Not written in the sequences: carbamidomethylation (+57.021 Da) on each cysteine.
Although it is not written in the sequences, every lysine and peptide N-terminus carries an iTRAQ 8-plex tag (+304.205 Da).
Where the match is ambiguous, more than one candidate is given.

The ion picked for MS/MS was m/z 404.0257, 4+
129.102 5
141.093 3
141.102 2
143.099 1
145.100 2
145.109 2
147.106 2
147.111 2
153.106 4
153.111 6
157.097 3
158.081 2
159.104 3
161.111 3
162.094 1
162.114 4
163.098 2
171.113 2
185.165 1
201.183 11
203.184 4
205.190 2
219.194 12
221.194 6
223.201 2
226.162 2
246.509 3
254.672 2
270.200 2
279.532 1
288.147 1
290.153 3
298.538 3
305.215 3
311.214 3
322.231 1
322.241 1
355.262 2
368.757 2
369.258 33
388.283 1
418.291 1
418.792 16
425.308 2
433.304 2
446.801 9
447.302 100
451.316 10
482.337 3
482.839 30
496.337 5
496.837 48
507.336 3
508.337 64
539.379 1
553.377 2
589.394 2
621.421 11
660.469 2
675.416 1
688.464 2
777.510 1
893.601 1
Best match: KVGVIGK [almost certain]
Modified residues: only the fixed ones
Molecular formula: C53[13C]21H133N18[15N]3O17
Theoretical neutral mass: 1612.0804 Da
Bond coverage: 6 of 6
Fragment annotation:
- 129.102: int VG-CO
- 157.097: int VG
- 171.113: int IG
- 226.162: y(1)++
- 254.672: y(2)++
- 305.215: intact tag
- 311.214: y(3)++
- 369.258: b(1)++
- 418.792: b(2)++
- 433.304: y(1)-H2O
- 447.302: b(3)++
- 451.316: y(1)
- 496.837: b(4)++
- 508.337: y(2)
- 553.377: b(5)++
- 621.421: y(3)
- 777.510: y(5)
- 893.601: b(3)

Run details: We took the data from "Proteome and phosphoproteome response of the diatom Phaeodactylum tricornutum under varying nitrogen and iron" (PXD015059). Origin (species): Phaeodactylum tricornutum. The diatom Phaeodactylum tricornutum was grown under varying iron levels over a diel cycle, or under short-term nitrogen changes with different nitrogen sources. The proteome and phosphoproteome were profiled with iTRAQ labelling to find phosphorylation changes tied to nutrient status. The sample: material: cells; fraction: fraction 2. Acquired on LTQ Orbitrap Velos.